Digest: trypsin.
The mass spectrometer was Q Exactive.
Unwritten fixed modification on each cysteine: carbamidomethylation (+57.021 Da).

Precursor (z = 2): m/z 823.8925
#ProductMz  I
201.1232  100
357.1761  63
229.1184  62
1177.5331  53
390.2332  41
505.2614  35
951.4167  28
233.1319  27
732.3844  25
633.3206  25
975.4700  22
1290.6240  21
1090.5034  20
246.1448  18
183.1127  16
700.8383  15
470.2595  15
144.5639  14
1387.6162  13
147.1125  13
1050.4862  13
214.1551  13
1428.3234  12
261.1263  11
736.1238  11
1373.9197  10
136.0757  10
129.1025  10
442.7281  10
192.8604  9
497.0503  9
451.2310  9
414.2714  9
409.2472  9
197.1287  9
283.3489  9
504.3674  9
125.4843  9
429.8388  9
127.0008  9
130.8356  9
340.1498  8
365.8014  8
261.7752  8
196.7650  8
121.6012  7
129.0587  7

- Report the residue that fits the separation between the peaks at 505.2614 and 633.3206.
  The gap amounts to 128.0592; the matching residue is glutamine (Q) at residue mass 128.0586.

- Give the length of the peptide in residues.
  15 residues in total.

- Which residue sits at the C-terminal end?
  K, lysine.

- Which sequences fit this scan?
  DLQLSDNEVQDSGVK, 90%

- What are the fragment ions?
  {"y1 +K": 147.1125, "y4 +SGV": 390.2332, "y5 +D": 505.2614, "y6 +Q": 633.3206, "y7 +V": 732.3844, "y9 +NE": 975.4700, "y10 +D": 1090.5034, "y11 +S": 1177.5331, "y12 +L": 1290.6240, "b2 +DL": 229.1184, "b3 +Q": 357.1761, "b4 +L": 470.2595, "y1-H2O": 129.1025, "y13-H2O++": 700.8383, "b3-NH3": 340.1498, "a2": 201.1232}

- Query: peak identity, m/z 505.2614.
  That's y5 at m/z 505.2614, in other words the last 5 residues (DSGVK), charge 1+.

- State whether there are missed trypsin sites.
  No.